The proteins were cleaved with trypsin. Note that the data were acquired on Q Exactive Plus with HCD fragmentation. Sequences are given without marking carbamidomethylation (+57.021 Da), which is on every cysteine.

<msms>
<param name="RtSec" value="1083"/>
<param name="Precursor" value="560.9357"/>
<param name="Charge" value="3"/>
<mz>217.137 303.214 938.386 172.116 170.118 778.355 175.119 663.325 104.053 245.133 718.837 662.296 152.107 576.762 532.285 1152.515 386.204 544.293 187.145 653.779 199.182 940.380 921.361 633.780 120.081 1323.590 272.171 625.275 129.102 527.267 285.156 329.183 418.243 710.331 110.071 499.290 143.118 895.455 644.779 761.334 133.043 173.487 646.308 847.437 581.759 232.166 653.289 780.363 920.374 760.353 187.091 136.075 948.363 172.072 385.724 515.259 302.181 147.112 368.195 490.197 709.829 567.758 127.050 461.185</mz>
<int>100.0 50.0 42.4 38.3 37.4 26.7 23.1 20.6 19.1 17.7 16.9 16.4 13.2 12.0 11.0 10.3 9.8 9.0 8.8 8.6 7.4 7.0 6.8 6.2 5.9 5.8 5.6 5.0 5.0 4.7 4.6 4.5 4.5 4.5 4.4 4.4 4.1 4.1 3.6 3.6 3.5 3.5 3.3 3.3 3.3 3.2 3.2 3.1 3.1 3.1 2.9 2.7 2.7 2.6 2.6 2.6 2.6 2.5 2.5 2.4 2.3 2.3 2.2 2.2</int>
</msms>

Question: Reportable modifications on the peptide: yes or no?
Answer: Yes, list hydroxyisobutyrylation on K6.

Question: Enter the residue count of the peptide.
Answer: 13 residues long.

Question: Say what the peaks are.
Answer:
ion	m/z
Imm-M	104.053
Imm-C(cam)	133.043
int. GN	172.072
y1	175.119
a2	217.137
b2	245.133
int. LGN	285.156
y2	303.214
int. NK(+86.04)	329.183
int. GNK(+86.04)	386.204
y3	418.243
y7-NH3++	461.185
int. K(+86.04)CD	490.197
int. LGNK(+86.04)	499.290
y4-NH3	515.259
y4	532.285
y8-H2O++	567.758
y8++	576.762
y9-NH3++	625.275
y9++	633.780
y10-H2O++	653.289
y10-NH3++	653.779
y10++	662.296
y5	663.325
y11-H2O++	709.829
y11-NH3++	710.331
y11++	718.837
y6-NH3	761.334
y6	778.355
y7-H2O	920.374
y7-NH3	921.361
y7	938.386
y8	1152.515
y10	1323.590

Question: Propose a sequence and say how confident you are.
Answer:
  MILGNK(+86.04)CDMNDKR: fairly high

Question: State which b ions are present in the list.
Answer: b2.